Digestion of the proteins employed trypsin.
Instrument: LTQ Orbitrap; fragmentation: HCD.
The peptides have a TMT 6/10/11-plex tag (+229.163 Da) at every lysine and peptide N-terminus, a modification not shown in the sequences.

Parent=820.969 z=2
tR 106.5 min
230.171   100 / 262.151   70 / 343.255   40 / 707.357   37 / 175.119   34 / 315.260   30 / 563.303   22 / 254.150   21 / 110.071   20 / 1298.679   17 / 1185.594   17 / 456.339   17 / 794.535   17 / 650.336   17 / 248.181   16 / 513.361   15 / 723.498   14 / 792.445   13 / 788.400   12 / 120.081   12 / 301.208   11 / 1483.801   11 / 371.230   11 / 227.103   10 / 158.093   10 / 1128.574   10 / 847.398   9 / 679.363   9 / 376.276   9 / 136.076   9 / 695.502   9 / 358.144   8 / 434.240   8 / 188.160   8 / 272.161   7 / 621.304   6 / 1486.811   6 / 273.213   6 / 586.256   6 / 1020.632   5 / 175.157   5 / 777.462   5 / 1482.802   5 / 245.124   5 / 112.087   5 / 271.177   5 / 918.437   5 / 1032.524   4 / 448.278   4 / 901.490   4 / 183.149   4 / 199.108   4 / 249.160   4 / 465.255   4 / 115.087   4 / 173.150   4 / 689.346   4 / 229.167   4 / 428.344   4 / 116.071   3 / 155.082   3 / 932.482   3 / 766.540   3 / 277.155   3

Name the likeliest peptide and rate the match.
ILGPLAPEMIDSR
Certainty: near certain, 99%

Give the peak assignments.
  112.087 immonium R-NH3
  155.082 int(GP)
  158.093 y1-NH3
  175.119 y1
  199.108 int(PE-CO)
  227.103 int(PE)
  230.171 whole tag
  245.124 y2-NH3
  262.151 y2
  315.260 a1
  343.255 b1
  358.144 int(PEM)
  428.344 a2
  456.339 b2
  513.361 b3
  586.256 int(PEMID)
  621.304 y5
  695.502 a5
  723.498 b5
  766.540 a6
  794.535 b6
  847.398 y7
  918.437 y8
  1020.632 b8
  1128.574 y10
  1185.594 y11
  1298.679 y12

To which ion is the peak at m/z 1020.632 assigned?
The annotation at m/z 1020.632 is b8, which stands for the first 8 residues (ILGPLAPE), charge 1+.

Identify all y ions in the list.
y1, y2, y5, y7, y8, y10, y11 and y12.

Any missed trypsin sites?
No missed cleavages.